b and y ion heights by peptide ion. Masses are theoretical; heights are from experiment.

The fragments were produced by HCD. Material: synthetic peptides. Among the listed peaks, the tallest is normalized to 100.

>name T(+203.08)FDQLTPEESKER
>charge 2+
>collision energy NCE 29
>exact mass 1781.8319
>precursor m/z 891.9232
mz	INTENSITY	assignment
874.427	100.0	y7
975.474	59.0	y8
1088.558	21.0	y9
666.326	18.0	y11²⁺
1216.617	10.0	y10
1331.644	10.0	y11
519.289	9.0	y4
608.812	9.0	y10²⁺
648.331	7.0	y5
175.119	5.0	y1
304.162	3.0	y2
488.241	2.0	y8²⁺
739.860	2.0	y12²⁺
777.374	2.0	y6
//

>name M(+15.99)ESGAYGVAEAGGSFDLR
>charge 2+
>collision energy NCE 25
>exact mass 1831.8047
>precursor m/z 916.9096
mz	INTENSITY	assignment
1022.490	100.0	y10
1178.580	91.0	y12
1341.643	46.0	y13
751.373	35.0	y7
822.410	33.0	y8
951.453	31.0	y9
288.203	23.0	y2
1469.702	22.0	y15
277.085	20.0	b2
492.176	18.0	b5
811.329	15.0	b8
1121.559	15.0	y11
1556.734	15.0	y16
694.352	14.0	y6
655.239	13.0	b6
364.117	9.0	b3
1412.680	9.0	y14
175.119	7.0	y1
421.139	7.0	b4
1082.446	7.0	b11
1011.409	5.0	b10
403.230	4.0	y3
//

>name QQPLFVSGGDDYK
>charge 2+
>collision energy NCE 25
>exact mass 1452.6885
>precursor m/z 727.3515
mz	INTENSITY	assignment
1197.579	100.0	y11
599.293	50.0	y11²⁺
741.305	39.0	y7
257.124	38.0	b2
840.373	31.0	y8
987.442	30.0	y9
654.273	10.0	y6
310.176	9.0	y2
1100.526	4.0	y10
147.113	2.0	y1
425.203	2.0	y3
467.261	2.0	b4
614.330	2.0	b5
713.398	2.0	b6
//

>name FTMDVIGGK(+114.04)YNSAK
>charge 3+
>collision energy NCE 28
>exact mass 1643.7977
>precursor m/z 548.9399
mz	INTENSITY	assignment
938.469	100.0	y8
698.848	47.0	y12²⁺
249.123	32.0	b2
1051.553	31.0	y9
749.372	28.0	y13²⁺
526.280	25.0	y9²⁺
582.288	21.0	y5
633.328	21.0	y11²⁺
881.448	20.0	y7
469.738	19.0	y8²⁺
575.814	13.0	y10²⁺
441.227	12.0	y7²⁺
412.717	9.0	y6²⁺
594.259	9.0	b5
495.191	8.0	b4
824.426	8.0	y6
419.225	7.0	y4
147.113	6.0	y1
305.182	6.0	y3
218.150	4.0	y2
1150.621	4.0	y10
1265.648	4.0	y11
707.343	1.0	b6
//

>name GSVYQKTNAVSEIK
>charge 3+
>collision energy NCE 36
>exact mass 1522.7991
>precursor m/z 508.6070
mz	INTENSITY	assignment
861.468	100.0	y8
260.197	81.0	y2
989.563	80.0	y9
476.271	78.0	y4
147.113	61.0	y1
575.340	43.0	y5
760.420	41.0	y7
646.377	33.0	y6
495.285	30.0	y9²⁺
640.846	28.0	y11²⁺
145.061	25.0	b2
244.129	8.0	b3
389.239	8.0	y3
559.314	4.0	y10²⁺
1117.621	4.0	y10
690.380	3.0	y12²⁺
949.474	3.0	b9
//

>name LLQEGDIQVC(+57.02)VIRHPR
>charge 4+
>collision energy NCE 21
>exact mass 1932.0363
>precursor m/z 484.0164
mz	INTENSITY	assignment
582.825	100.0	y9²⁺
518.795	96.8	y8²⁺
483.930	94.7	y12³⁺
656.325	45.3	b6
469.261	42.1	y7²⁺
569.630	35.8	y14³⁺
227.175	20.0	b2
426.580	13.7	y10³⁺
725.391	11.6	y12²⁺
769.409	10.5	b7
639.367	8.4	y10²⁺
607.325	7.4	y15³⁺
355.234	6.3	b3
388.885	6.3	y9³⁺
526.944	5.3	y13³⁺
897.468	5.3	b8
346.199	3.2	y8³⁺
789.912	3.2	y13²⁺
175.119	2.1	y1
//

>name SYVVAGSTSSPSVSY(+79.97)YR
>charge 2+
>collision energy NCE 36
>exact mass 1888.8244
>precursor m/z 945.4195
mz	INTENSITY	assignment
251.103	100.0	b2
951.397	69.0	y7
350.171	68.0	b3
1370.562	32.0	y12
1125.461	31.0	y9
175.119	23.0	y1
668.244	22.0	y4
1038.429	21.0	y8
1226.509	20.0	y10
1441.599	19.0	y13
1313.541	10.0	y11
854.344	9.0	y6
338.182	7.0	y2
449.239	6.0	b4
//

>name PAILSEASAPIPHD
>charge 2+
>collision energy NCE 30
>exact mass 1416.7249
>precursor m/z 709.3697
mz	INTENSITY	assignment
368.156	100.0	y3
169.097	61.0	b2
282.181	59.0	b3
1023.474	39.0	y10
578.293	27.0	y5
1136.558	27.0	y11
271.104	14.0	y2
395.265	14.0	b4
736.362	13.0	y7
807.400	13.0	y8
649.330	9.0	y6
936.442	9.0	y9
1249.642	7.0	y12
769.409	6.0	b8
482.297	5.0	b5
611.340	5.0	b6
682.377	5.0	b7
840.446	4.0	b9
134.045	3.0	y1
//

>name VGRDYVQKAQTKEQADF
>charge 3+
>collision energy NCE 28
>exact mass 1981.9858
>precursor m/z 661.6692
mz	INTENSITY	assignment
818.416	100.0	b7
166.086	92.3	y1
690.357	92.3	b6
851.947	69.3	b15²⁺
1037.490	61.6	y9
281.113	53.9	y2
909.461	46.2	b16²⁺
573.307	38.5	b10²⁺
623.831	38.5	b11²⁺
838.394	38.5	y7
583.296	30.8	y10²⁺
687.878	30.8	b12²⁺
966.453	30.8	y8
409.711	23.1	b7²⁺
473.759	23.1	b8²⁺
946.510	23.1	b8
591.289	15.4	b5
647.325	15.4	y11²⁺
737.346	15.4	y6
752.399	15.4	b13²⁺
//

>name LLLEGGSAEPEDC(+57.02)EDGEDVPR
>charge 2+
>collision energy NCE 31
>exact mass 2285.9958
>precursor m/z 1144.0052
mz	INTENSITY	assignment
1417.554	100.0	y12
227.175	31.0	b2
672.331	30.0	y6
371.240	29.0	y3
272.172	26.0	y2
1076.431	17.0	y9
709.280	13.0	y12²⁺
1546.596	13.0	y13
1617.633	11.0	y14
1191.458	10.0	y10
340.259	9.0	b3
1818.708	9.0	y17
175.119	8.0	y1
486.267	6.0	y4
787.358	5.0	y7
741.414	4.0	b8
870.457	4.0	b9
916.401	4.0	y8
1761.687	4.0	y16
469.302	3.0	b4
670.377	3.0	b7
1704.665	3.0	y15
1320.501	2.0	y11
//

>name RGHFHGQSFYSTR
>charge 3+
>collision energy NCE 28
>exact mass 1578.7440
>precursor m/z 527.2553
mz	INTENSITY	assignment
410.702	100.0	b7²⁺
454.218	74.4	b8²⁺
760.362	62.8	y6
945.442	60.4	y8
498.257	52.3	b4
318.162	51.2	b5²⁺
346.672	43.0	b6²⁺
526.262	34.9	y4
635.316	31.4	b5
541.754	25.6	y9²⁺
351.189	23.3	b3
673.330	22.1	y5
888.421	18.6	y7
363.199	17.4	y3
175.119	14.0	y1
692.338	11.6	b6
615.289	3.5	y10²⁺
820.396	3.5	b7
276.167	2.3	y2
//

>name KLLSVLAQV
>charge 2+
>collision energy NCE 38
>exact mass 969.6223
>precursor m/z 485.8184
mz	INTENSITY	assignment
541.371	100.0	b5
654.455	61.0	b6
118.086	49.0	y1
355.270	25.0	b3
725.492	21.0	b7
246.145	13.0	y2
442.302	13.0	b4
242.186	9.0	b2
317.182	3.0	y3
853.551	3.0	b8
327.731	1.0	b6²⁺
//

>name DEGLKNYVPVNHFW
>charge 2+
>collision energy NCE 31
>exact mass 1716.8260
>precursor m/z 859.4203
mz	INTENSITY	assignment
799.389	100.0	y6
302.098	83.0	b3
919.452	52.0	b8
683.841	36.0	b12²⁺
489.224	29.0	y3
352.166	23.0	y2
245.077	20.0	b2
415.182	20.0	b4
1229.616	20.0	b11
657.320	19.0	b6
820.384	19.0	b7
603.267	17.0	y4
757.375	15.0	b13²⁺
898.457	14.0	y7
1175.563	13.0	y9
205.097	11.0	y1
652.333	8.0	y10²⁺
1061.520	8.0	y8
1115.573	8.0	b10
543.277	5.0	b5
801.907	5.0	y13²⁺
1303.658	5.0	y10
508.756	4.0	b9²⁺
737.385	4.0	y12²⁺
702.336	3.0	y5
708.875	2.0	y11²⁺
1016.505	2.0	b9
615.312	1.0	b11²⁺
1366.675	1.0	b12
//

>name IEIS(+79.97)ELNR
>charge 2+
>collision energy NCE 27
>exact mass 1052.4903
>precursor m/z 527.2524
mz	INTENSITY	assignment
811.371	100.0	y6
243.134	93.0	b2
406.189	77.0	y6²⁺
698.287	54.0	y5
175.119	49.0	y1
402.246	17.0	y3
349.647	13.0	y5²⁺
356.218	8.0	b3
//